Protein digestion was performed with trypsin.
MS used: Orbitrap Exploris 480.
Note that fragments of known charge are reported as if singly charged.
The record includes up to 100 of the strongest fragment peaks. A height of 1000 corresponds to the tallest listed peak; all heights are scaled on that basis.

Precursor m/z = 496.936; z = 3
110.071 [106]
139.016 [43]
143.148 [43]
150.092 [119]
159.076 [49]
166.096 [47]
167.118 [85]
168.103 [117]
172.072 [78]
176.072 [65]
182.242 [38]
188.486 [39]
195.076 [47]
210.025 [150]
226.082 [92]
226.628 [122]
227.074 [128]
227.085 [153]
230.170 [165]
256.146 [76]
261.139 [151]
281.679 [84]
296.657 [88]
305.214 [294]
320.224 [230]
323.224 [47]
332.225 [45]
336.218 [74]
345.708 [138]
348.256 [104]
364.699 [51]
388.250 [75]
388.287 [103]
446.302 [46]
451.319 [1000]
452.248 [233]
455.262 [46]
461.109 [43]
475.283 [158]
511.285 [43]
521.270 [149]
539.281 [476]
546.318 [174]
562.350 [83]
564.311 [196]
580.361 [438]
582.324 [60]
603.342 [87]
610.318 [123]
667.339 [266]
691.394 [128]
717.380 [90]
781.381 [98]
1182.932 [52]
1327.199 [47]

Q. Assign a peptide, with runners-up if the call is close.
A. (+304.21)-M(+15.99)SAGNQEK(+304.21)
Conf.: 99%

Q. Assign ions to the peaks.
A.
- int(SA), 159.076
- int(GN), 172.072
- y2-H2O²⁺, 281.679
- intact tag, 305.214
- y3-H2O²⁺, 345.708
- y1, 451.319
- b1, 452.248
- b2-CH4SO, 475.283
- a2, 511.285
- b2-H2O, 521.270
- b2, 539.281
- b3-CH4SO, 546.318
- y2-H2O, 562.350
- y2, 580.361
- a3, 582.324
- b4-CH4SO, 603.342
- b3, 610.318
- b4, 667.339
- y3-NH3, 691.394
- b5-CH4SO, 717.380
- b5, 781.381

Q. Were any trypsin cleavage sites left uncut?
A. Missed sites: 0.

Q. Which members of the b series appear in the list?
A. b1, b2, b3, b4 and b5.

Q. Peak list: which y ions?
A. y1 and y2.